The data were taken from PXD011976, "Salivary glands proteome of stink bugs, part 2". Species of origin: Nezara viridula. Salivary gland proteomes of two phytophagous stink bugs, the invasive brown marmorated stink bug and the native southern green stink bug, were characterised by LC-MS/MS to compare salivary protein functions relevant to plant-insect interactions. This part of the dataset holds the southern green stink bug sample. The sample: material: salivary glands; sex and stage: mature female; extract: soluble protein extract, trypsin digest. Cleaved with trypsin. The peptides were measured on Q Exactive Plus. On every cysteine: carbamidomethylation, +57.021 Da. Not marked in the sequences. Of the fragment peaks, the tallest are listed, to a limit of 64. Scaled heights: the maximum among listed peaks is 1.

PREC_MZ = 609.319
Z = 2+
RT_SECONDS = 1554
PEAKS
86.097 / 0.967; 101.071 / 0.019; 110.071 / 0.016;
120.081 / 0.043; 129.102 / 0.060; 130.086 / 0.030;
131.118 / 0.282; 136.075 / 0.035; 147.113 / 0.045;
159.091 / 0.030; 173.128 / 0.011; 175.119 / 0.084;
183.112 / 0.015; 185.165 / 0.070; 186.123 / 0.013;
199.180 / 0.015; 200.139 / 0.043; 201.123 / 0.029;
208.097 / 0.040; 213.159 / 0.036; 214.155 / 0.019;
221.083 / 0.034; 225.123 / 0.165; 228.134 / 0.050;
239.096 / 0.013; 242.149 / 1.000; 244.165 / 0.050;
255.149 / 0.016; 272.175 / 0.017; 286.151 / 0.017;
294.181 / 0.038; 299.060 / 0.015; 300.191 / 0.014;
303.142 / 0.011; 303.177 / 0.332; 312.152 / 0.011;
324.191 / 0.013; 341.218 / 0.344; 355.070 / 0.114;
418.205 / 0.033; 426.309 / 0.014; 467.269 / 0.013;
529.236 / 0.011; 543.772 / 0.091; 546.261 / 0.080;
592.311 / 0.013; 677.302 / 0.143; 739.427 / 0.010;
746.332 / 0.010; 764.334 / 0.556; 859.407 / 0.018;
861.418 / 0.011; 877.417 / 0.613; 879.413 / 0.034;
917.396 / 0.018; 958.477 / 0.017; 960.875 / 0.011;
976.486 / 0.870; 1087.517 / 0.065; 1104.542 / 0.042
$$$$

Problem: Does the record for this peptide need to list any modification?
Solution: No modifications to list.

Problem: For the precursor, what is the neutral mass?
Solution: Taking the proton mass 1.00728 off the m/z and then multiplying by 2 gives 1216.623 Da.

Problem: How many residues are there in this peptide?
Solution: Number of residues: 10.

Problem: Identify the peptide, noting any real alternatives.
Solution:
  IQVLSMQDQR (0.99)

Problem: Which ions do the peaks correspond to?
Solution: y1 at 175.119; y2 at 303.177; y3 at 418.205; y4 at 546.261; y5 at 677.302; y6 at 764.334; y7 at 877.417; y8 at 976.486; y9 at 1104.542; b2 at 242.149; b3 at 341.218; y2-NH3 at 286.151; y4-NH3 at 529.236; y7-H2O at 859.407; y8-H2O at 958.477; y9-NH3 at 1087.517; y9-H2O^2 at 543.772; b2-NH3 at 225.123; b3-NH3 at 324.191; a2 at 214.155; internal LS-CO at 173.128; internal LS-H2O at 183.112; internal VL-CO at 185.165; internal QV-CO at 200.139; internal LS at 201.123; internal VL at 213.159; internal QV at 228.134; internal VLS at 300.191; L/I immonium at 86.097; Q immonium at 101.071

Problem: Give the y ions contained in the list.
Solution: y1, y2, y3, y4, y5, y6, y7, y8 and y9.

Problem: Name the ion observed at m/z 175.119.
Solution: That peak, m/z 175.119, is y1: the last residue (R), charge 1+.